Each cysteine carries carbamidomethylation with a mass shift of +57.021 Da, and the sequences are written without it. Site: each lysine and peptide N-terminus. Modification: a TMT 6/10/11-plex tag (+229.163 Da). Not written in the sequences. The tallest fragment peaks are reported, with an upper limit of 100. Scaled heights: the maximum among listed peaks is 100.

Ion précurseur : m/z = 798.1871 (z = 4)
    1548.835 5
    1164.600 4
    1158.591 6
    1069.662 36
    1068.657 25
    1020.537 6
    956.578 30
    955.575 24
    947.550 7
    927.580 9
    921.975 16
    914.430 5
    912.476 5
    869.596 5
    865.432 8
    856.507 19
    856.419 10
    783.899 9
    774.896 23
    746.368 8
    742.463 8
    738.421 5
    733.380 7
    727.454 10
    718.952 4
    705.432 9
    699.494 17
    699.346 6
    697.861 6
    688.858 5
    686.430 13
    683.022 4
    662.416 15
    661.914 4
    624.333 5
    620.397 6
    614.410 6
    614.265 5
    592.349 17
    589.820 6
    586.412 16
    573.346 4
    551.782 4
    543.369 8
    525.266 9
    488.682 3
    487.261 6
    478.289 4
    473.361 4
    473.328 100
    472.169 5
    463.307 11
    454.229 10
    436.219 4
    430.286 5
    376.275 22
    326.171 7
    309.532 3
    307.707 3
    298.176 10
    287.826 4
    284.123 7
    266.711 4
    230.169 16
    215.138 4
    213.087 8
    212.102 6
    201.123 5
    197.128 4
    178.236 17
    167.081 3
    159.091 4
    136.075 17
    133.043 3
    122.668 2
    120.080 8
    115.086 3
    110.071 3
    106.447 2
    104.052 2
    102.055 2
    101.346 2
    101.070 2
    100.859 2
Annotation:
mz,ion
774.896,b13-H2O++
376.275,y1
136.075,Y immonium
592.349,y3
230.169,intact tag
921.975,b15++
463.307,y2
856.419,b14-H2O++
705.432,y4
783.899,b13++
865.432,b14++
733.380,b12++
589.820,b9++
697.861,b11++
624.333,b10-H2O++
688.858,b11-H2O++
110.071,H immonium
102.055,E immonium
Suggested sequence: EAVVHGLNESEATYLITSVELLESK, probable, 90%
Theoretical neutral mass: 3188.7222 Da
Intensity explained: 25%
Cleavages seen: 10 of 24
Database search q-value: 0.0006
Organism: Felis catus
Residues whose order the peaks leave open: E1-E9, S10-E11, I16-L21
Likely also present: VTIAQGGVLPNIQAVLLPK, 3+, precursor 797.17. Ions: b2 430.286, y2 473.328, b3 543.369, y3 586.412, b4 614.410, y4 699.494, b5 742.463, b7 856.507, y6 869.596, b8 955.575, b9 1068.657

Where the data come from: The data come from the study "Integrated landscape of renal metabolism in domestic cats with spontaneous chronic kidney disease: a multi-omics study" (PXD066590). The sample under study is from Felis catus. Proteolytic enzyme: trypsin. Source instrument: Orbitrap Fusion Lumos.